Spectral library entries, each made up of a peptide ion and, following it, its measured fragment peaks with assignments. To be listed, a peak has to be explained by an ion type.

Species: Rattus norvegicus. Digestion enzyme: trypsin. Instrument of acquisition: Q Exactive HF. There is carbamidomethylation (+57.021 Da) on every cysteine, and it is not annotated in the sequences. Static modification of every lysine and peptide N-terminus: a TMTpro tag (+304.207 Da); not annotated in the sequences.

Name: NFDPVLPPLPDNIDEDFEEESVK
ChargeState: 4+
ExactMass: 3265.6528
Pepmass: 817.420
mz: [2277.108, 1969.918, 1530.712, 1171.615, 1024.547, 990.557, 962.562, 895.504, 877.473, 849.478, 778.405, 766.458, 748.453, 681.352, 637.420, 634.318, 566.325, 555.241, 550.388, 520.276, 451.319, 440.214, 419.257, 360.103, 327.129, 308.197, 305.214, 277.118, 259.092, 245.077, 241.082, 211.144, 183.149, 120.081]
intensity: [232, 47, 29, 31, 56, 648, 100, 101, 739, 167, 318, 205, 34, 999, 325, 54, 90, 46, 250, 59, 809, 35, 76, 31, 56, 121, 34, 53, 82, 28, 76, 30, 36, 354]
assignment: ["y_17", "y_14", "y_10", "y_7", "y_6", "b_6", "a_6", "y_5", "b_5", "a_5", "b_4", "y_4", "y_4-H2O", "b_3", "y_3", "int PPLPDN", "b_2", "int PDNID", "y_2", "int PPLPD", "y_1", "int LPDN", "b_1", "int DED", "int PDN", "int LPP", "whole tag", "int FE", "int EE", "int DE", "int EE-H2O", "int LP", "int LP-CO", "imm(F)"]
Probability correct: 0.99

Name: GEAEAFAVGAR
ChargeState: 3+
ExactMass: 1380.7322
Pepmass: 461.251
mz: [980.501, 909.463, 881.469, 820.430, 802.419, 762.395, 744.384, 734.400, 691.353, 673.348, 663.363, 620.351, 603.324, 562.315, 544.305, 534.320, 491.278, 473.283, 463.283, 456.256, 402.246, 385.219, 362.236, 305.214, 303.177, 290.150, 286.151, 246.156, 229.129, 228.134, 219.113, 201.087, 191.118, 175.119, 173.092, 171.113, 158.092, 157.097, 143.118, 120.081, 112.087]
intensity: [18, 41, 15, 28, 21, 555, 35, 65, 720, 28, 114, 435, 13, 484, 28, 84, 434, 614, 61, 29, 421, 63, 77, 23, 279, 35, 123, 24, 37, 34, 107, 58, 146, 191, 18, 21, 110, 14, 52, 999, 18]
assignment: ["b_7", "b_6", "a_6", "y_8", "y_8-H2O", "b_5", "b_5-H2O", "a_5", "b_4", "b_4-H2O", "a_4", "y_6", "y_6-NH3", "b_3", "b_3-H2O", "a_3", "b_2", "y_5", "a_2", "y_5-NH3", "y_4", "y_4-NH3", "b_1", "whole tag", "y_3", "int AFA", "y_3-NH3", "y_2", "y_2-NH3", "int AVG", "int AF", "int EA", "int AF-CO", "y_1", "int EA-CO", "int AV", "y_1-NH3", "int VG", "int AV-CO", "imm(F)", "imm(R-NH3)"]
Probability correct: 0.99

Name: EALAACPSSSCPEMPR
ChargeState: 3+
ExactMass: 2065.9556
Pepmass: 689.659
mz: [1307.518, 1289.507, 1147.488, 1129.473, 1050.435, 1032.424, 963.403, 920.483, 892.489, 876.372, 789.339, 760.453, 732.458, 629.308, 618.378, 612.282, 590.384, 532.255, 505.294, 434.257, 406.262, 403.212, 387.133, 305.214, 272.172, 255.145, 227.103, 185.092, 175.119, 167.081, 157.097]
intensity: [54, 30, 999, 115, 303, 32, 273, 180, 93, 179, 146, 635, 46, 371, 627, 32, 57, 30, 293, 115, 27, 89, 24, 65, 133, 60, 41, 60, 69, 36, 67]
assignment: ["y_11", "y_11-H2O", "y_10", "y_10-H2O", "y_9", "y_9-H2O", "y_8", "b_6", "a_6", "y_7", "y_6", "b_5", "a_5", "y_5", "b_3", "y_5-NH3", "a_3", "y_4", "b_2", "b_1", "a_1", "y_3", "int CPE", "whole tag", "y_2", "y_2-NH3", "int PE", "int PS", "y_1", "int PS-H2O", "int PS-CO"]
Probability correct: 0.99